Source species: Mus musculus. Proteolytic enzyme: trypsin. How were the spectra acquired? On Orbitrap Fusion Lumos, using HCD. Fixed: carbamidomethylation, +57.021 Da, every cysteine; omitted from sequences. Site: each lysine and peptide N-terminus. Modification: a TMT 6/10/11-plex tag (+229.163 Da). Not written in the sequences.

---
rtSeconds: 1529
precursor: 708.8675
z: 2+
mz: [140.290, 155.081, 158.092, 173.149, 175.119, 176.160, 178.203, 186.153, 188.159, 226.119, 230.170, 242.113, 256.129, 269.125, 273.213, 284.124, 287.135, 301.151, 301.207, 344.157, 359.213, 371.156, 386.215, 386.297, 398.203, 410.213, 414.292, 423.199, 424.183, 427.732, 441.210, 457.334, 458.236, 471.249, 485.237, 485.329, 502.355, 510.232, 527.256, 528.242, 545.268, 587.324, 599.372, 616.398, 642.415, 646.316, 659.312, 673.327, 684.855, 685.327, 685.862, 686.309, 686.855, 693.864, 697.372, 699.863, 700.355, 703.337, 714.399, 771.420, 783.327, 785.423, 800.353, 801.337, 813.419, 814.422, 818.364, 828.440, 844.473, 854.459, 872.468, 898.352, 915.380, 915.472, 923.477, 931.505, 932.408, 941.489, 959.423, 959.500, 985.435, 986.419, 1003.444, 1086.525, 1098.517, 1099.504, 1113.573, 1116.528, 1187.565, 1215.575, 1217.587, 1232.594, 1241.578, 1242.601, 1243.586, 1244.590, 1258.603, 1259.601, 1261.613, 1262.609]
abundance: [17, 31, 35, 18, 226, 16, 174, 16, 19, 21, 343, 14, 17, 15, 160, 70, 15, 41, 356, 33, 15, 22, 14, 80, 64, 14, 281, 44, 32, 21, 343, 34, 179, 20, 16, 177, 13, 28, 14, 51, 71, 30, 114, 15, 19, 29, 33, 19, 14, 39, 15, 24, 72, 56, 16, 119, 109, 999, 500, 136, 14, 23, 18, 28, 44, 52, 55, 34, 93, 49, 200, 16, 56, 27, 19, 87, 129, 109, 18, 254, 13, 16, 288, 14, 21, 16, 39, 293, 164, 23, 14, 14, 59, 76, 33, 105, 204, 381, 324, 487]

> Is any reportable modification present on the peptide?
None.

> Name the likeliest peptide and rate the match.
#1 ALANDGTSPGER	0.99

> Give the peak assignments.
155.081 PG internal | 158.092 y1-NH3 | 175.119 y1 | 230.170 cleaved tag | 242.113 SPG internal | 273.213 a1 | 284.124 PGE internal | 287.135 y2-NH3 | 301.207 b1 | 344.157 y3-NH3 | 371.156 SPGE internal | 386.297 a2 | 414.292 b2 | 441.210 y4-NH3 | 457.334 a3 | 458.236 y4 | 485.329 b3 | 527.256 y5-H2O | 528.242 y5-NH3 | 545.268 y5 | 599.372 b4 | 646.316 y6 | 685.327 y7-H2O | 686.309 y7-NH3 | 697.372 b5-NH3 | 699.863 prec-H2O²⁺ | 700.355 prec-NH3²⁺ | 703.337 y7 | 714.399 b5 | 771.420 b6 | 800.353 y8-H2O | 801.337 y8-NH3 | 818.364 y8 | 844.473 a7 | 854.459 b7-H2O | 872.468 b7 | 915.380 y9-NH3 | 931.505 a8 | 932.408 y9 | 941.489 b8-H2O | 959.500 b8 | 985.435 y10-H2O | 986.419 y10-NH3 | 1003.444 y10 | 1098.517 y11-H2O | 1099.504 y11-NH3 | 1113.573 b10 | 1116.528 y11